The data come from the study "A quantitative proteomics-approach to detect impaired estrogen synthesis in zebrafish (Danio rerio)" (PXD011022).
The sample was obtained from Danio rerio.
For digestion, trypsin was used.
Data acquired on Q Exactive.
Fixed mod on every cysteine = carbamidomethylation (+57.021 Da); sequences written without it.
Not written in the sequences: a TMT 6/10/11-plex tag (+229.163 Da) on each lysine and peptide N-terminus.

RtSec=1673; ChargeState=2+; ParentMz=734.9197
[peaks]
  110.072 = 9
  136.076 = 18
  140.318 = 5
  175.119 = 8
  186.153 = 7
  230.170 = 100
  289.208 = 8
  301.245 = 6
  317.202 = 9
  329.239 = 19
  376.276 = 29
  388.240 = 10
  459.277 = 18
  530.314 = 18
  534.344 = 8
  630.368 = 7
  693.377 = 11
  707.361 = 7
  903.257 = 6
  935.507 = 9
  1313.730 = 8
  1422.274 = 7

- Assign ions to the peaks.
  y1 376.276, y3 534.344, b1 317.202, b2 388.240, b3 459.277, b4 530.314, b5 693.377, b7 935.507, a1 289.208, immonium Y 136.076, cleaved tag 230.170

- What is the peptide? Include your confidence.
  SAAAYLEASK
Certainty: 99%
Next best: nothing close